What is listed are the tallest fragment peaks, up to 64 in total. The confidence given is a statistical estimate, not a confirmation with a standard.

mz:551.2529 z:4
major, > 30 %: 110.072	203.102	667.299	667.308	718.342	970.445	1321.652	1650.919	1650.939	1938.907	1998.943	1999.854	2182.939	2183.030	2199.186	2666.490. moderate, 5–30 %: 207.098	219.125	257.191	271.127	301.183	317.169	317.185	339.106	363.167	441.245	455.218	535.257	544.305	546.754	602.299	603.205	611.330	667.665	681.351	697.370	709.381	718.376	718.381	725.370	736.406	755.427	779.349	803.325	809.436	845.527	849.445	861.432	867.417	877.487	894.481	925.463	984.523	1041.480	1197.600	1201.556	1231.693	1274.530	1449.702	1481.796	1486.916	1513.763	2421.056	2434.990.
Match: GRLNM(ox)HMNVQNGKWDSDPS [favoured] / GRLNMHM(ox)NVQNGKWDSDPS [outside chance]
The peaks do not settle the modification site.
From protein: Amyloid-beta precursor protein (APP, P05067)
Location: 39-57
Species: Homo sapiens
Neutral mass: 2200.982 Da
Assignments, taking the likeliest candidate: H immonium at 110.072, y2+ at 203.102, b6++ at 363.167, b4+ at 441.245, b9++ at 535.257, parent-H2O++++ at 546.754, b17+++ at 667.299, b6+ at 725.370, b8+ at 970.445, b10+ at 1197.600, b17+ at 1999.854

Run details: This sample is of Homo sapiens origin. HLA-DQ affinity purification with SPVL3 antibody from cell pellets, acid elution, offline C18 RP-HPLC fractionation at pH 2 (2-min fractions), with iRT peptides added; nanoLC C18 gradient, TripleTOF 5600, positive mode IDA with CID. The sample: run type: fraction series; strain: IHW09013; material: HLA-homozygous B lymphoblastoid cells; medium: RPMI with 15% fetal bovine serum and sodium pyruvate; extract: HLA-DQ-bound peptides (SPVL3 antibody affinity eluate); fraction: RP-HPLC fraction 19. No protease step here; the peptides were measured undigested. Recorded on TripleTOF 5600.